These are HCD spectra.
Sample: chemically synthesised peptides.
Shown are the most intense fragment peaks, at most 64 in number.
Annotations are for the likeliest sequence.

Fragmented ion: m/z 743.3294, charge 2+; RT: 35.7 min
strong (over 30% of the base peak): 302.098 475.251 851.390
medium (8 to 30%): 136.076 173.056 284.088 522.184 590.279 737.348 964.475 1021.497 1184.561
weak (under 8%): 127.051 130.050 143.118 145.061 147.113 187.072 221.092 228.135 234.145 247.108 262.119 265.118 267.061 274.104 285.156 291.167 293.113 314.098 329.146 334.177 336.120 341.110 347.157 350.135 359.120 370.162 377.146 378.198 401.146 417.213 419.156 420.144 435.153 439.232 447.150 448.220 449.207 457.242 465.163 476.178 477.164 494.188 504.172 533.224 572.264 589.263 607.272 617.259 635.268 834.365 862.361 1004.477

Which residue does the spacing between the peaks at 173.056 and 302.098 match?
That is a gap of 129.042, so it matches glutamate (E) (residue mass 129.043).

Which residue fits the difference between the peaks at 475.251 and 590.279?
The gap is 115.028, which matches aspartate (D), residue mass 115.027.

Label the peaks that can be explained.
y1 +K	147.113
y2 +S	234.145
y3 +G	291.167
y4 +S	378.198
y5 +P	475.251
y6 +D	590.279
y7 +F	737.348
y8 +N	851.390
y9 +I	964.475
y10 +G	1021.497
y11 +Y	1184.561
b2 +DG	173.056
b3 +E	302.098
b4 +Y	465.163
b5 +G	522.184
b6 +I	635.268
y5-18	457.242
y6-18	572.264
y8-17	834.365
y10-17	1004.477
b3-18	284.088
b4-18	447.150
b5-18	504.172
b6-18	617.259
a2	145.061
a3	274.104
a5	494.188
a6	607.272
int(GE)	187.072
int(YG)	221.092
int(IN)	228.135
int(NF)	262.119
int(EY-28)	265.118
int(GIN)	285.156
int(EY)	293.113
int(PSGS)	329.146
int(YGI)	334.177
int(GEY)	350.135
int(NFD)	377.146
int(YGIN)	448.220
imm(Y)	136.076

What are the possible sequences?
{"DGEYGINFDPSGSK": 0.99}

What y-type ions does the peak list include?
y1, y2, y3, y4, y5, y6, y7, y8, y9, y10 and y11.

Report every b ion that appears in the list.
b2, b3, b4, b5 and b6.